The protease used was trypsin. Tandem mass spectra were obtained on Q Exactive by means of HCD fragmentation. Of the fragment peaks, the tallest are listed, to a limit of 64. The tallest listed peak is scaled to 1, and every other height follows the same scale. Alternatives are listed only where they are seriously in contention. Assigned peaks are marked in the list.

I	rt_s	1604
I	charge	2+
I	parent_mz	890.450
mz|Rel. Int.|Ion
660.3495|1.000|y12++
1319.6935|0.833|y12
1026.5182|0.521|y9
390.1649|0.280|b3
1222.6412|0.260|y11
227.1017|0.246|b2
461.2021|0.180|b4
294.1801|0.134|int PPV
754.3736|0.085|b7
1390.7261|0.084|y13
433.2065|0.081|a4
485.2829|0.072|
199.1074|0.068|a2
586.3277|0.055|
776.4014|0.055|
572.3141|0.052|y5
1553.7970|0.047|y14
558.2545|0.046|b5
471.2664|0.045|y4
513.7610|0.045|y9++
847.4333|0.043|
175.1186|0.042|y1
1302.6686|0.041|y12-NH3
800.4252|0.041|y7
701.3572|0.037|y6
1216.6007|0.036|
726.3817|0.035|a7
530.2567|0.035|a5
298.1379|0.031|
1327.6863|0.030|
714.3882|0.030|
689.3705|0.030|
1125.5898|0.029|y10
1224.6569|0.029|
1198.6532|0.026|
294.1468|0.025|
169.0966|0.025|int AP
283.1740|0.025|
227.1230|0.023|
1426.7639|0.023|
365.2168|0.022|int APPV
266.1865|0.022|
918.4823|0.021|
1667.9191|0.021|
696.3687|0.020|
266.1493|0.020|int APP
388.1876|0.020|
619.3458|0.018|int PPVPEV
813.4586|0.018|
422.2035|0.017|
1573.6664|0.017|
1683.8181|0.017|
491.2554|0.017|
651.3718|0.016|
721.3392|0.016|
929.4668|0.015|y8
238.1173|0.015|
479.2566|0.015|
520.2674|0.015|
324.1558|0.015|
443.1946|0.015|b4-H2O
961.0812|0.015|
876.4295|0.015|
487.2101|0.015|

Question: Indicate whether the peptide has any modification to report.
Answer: Negative.

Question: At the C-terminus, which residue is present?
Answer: Arginine (R)

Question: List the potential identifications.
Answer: PEYAPPVPEVETPAQR (99%)